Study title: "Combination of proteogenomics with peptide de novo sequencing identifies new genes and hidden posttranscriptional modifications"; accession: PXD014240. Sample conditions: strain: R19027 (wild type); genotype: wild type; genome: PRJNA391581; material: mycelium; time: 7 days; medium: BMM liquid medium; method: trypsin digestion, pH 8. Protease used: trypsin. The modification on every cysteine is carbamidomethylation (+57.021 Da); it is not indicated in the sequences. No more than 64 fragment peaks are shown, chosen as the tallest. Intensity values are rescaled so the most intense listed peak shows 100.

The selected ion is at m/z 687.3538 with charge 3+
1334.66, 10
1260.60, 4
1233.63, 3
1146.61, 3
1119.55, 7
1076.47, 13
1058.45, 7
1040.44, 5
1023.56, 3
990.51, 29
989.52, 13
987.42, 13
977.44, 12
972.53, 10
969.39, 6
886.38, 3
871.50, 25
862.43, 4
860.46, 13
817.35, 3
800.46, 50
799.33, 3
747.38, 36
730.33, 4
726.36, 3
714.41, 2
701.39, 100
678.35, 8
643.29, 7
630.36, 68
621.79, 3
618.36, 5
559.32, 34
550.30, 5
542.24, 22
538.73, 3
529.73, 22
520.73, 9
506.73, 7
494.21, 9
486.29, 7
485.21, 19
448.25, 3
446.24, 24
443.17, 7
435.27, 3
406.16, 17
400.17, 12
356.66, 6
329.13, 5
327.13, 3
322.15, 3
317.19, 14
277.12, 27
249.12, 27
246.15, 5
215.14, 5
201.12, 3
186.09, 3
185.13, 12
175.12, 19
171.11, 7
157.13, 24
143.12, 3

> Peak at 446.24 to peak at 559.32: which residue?
The separation is 113.08, consistent with leucine or isoleucine (L/I) at residue mass 113.08.

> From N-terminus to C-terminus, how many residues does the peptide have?
A total of 21 residues.

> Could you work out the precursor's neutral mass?
Evaluating 3 × (m/z − 1.00728) gives 2059.040 Da.

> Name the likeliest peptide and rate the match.
AIPACNVTSSSTAVAALEAAR, confident

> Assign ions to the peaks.
| m/z | ion |
|---|---|
| 143.12 | int AV-CO |
| 157.13 | a2 |
| 171.11 | int AV |
| 175.12 | y1 |
| 185.13 | b2 |
| 201.12 | int VT |
| 246.15 | y2 |
| 317.19 | y3 |
| 329.13 | int PAC |
| 443.17 | int PACN |
| 446.24 | y4 |
| 542.24 | int PACNV |
| 559.32 | y5 |
| 630.36 | y6 |
| 643.29 | int PACNVT |
| 701.39 | y7 |
| 726.36 | b7 |
| 800.46 | y8 |
| 871.50 | y9 |
| 1146.61 | y12 |
| 1233.63 | y13 |
| 1260.60 | b13 |

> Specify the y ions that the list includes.
y1, y2, y3, y4, y5, y6, y7, y8, y9, y12 and y13.

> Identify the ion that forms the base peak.
It is y7 at m/z 701.39: the last 7 residues (AALEAAR), charge 1+.